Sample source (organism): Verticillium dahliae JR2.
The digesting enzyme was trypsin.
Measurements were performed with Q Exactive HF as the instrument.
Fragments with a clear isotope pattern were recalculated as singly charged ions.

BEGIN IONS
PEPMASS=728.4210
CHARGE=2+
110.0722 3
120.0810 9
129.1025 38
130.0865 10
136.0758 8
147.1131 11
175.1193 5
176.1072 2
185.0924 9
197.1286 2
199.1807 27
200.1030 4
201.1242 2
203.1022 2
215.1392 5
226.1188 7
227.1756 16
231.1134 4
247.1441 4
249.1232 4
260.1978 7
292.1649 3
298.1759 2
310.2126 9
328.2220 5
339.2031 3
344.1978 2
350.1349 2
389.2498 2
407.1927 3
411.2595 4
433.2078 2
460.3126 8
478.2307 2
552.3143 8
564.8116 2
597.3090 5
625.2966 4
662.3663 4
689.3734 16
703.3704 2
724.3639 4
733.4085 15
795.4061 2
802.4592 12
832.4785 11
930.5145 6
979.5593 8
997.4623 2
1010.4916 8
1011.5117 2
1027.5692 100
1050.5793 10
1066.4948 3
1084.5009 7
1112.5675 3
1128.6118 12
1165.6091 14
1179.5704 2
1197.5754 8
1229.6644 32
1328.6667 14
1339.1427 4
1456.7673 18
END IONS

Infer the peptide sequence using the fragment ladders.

The precursor m/z of 728.4210 at charge 2+ translates to a neutral mass of 1454.827 Da.

y series, reading in from the C-terminus, initial value water plus a proton (19.018):
y1 175.1193: +156.1015 = R
y3 389.2498: +214.1305 = a gap that fits L/I + T (order open)
y4 552.3143: +163.0645 = Y
y5 689.3734: +137.0591 = H
y6 802.4592: +113.0858 = L/I
y7 930.5145: +128.0553 = Q
y8 1027.5692: +97.0547 = P
y9 1128.6118: +101.0426 = T
y10 1229.6644: +101.0526 = T
Intact peptide (MH+) less the final y ion: 226.17 = a gap consistent with L/I + L/I

b ions: N-terminus first, starting mass one proton (1.007):
b2 227.1756: +226.1683 = a gap consistent with L/I + L/I
b3 328.2220: +101.0464 = T

Together the steps give [226.1683 Da]TTPQLHY[214.1305 Da]R, with each open stretch written as its mass. Leu and Ile weigh the same, so both are written L.

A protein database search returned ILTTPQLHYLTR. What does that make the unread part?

- IL: calculated 226.168, observed 226.1683
- LT: calculated 214.132, observed 214.1305
Peptide mass: 1454.825 Da (calculated).

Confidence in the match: 0.99
Interpreted peaks: 110.0722 immonium H | 136.0758 immonium Y | 175.1193 y1 | 185.0924 int TT-H2O | 197.1286 int LT-H2O | 199.1807 a2 | 203.1022 int TT | 215.1392 int LT | 226.1188 int PQ | 227.1756 b2 | 310.2126 b3-H2O | 328.2220 b3 | 339.2031 int PQL | 389.2498 y3 | 411.2595 b4-H2O | 552.3143 y4 | 564.8116 y9²⁺ | 689.3734 y5 | 802.4592 y6 | 930.5145 y7 | 1027.5692 y8 | 1128.6118 y9 | 1229.6644 y10